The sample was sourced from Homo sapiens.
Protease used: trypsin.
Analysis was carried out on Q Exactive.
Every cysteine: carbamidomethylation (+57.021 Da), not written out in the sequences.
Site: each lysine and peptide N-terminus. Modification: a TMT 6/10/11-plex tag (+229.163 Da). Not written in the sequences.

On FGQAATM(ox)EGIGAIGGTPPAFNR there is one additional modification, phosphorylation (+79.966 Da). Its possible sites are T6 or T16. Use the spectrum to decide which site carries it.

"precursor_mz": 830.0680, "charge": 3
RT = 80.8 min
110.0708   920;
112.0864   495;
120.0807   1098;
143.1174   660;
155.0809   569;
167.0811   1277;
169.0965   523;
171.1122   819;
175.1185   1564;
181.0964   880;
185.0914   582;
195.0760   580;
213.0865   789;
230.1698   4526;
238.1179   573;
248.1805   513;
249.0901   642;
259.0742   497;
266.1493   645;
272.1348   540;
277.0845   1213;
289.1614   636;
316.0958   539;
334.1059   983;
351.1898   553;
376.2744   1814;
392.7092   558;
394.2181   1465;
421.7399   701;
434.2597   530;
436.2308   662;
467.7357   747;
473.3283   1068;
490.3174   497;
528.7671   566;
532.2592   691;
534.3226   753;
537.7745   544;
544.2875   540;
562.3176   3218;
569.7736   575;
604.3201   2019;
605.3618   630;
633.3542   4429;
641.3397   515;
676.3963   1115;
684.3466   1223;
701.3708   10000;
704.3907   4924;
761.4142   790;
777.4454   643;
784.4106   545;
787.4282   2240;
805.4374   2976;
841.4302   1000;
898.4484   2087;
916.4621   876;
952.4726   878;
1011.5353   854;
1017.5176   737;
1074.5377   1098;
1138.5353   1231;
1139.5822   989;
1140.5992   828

The assignment to T16 agrees with b6 at 805.4374, b7 at 952.4726 and b9 at 1138.5353, while the assignment to T6 does not. The peptide is FGQAATM(ox)EGIGAIGGT(ph)PPAFNR, with the modification on T16.

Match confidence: confident, 99%
Matched peaks: 175.12 y1, 289.16 y2, 436.23 y3, 604.32 y5, 701.37 y6, 351.19 y6++, 434.26 b2, 562.32 b3, 633.35 b4, 704.39 b5, 805.44 b6, 952.47 b7, 1138.54 b9, 272.13 y2-NH3, 684.35 y6-NH3, 784.41 y7-H3PO4, 392.71 y7-H3PO4++, 841.43 y8-H3PO4, 898.45 y9-H3PO4, 1011.54 y10-H3PO4, 787.43 b6-H2O, 1017.52 b8-CH4SO, 1074.54 b9-CH4SO, 534.32 a3, 605.36 a4, 676.40 a5, 777.45 a6, 143.12 int. GI-CO, 169.10 int. PA, 171.11 int. GI, 249.09 int. TM(ox), 259.07 int. M(ox)E-H2O, 266.15 int. PPA, 277.08 int. M(ox)E, 316.10 int. M(ox)EG-H2O, 334.11 int. M(ox)EG, 112.09 imm R-NH3, 120.08 imm F, 230.17 tag ion